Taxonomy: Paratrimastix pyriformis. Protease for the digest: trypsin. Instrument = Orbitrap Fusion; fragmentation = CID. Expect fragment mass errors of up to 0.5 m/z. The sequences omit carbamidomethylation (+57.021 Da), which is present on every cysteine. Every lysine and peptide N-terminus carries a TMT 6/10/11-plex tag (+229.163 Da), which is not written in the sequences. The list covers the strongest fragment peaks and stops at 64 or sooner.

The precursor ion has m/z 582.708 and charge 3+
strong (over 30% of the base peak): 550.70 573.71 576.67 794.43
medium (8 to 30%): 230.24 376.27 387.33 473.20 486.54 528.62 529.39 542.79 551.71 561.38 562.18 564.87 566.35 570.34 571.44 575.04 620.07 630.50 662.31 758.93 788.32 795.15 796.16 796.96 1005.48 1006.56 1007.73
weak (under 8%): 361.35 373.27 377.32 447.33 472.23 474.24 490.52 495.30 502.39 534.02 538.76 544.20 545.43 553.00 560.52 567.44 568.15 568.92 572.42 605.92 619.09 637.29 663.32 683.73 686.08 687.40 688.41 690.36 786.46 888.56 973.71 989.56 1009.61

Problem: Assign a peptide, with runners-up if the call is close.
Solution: SVKPTITANK
P(correct): 0.98
Could also be: none

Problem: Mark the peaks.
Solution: 376.27 y1, 387.33 b3²⁺, 473.20 y2-NH3, 486.54 b5²⁺, 542.79 b6²⁺, 561.38 y3, 576.67 precursor-H2O³⁺, 620.07 b8-H2O²⁺, 662.31 y4, 663.32 y4 isotope, 686.08 b9²⁺, 973.71 y7

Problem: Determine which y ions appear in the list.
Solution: y1, y3, y4 and y7.

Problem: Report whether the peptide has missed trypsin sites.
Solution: Zero.

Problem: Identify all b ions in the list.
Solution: b3, b5, b6 and b9.

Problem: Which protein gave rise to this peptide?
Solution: Uncharacterized protein (PAPYR_1802, A0ABQ8US66), residues 6275 to 6284; number of other genes with the same peptide: 1.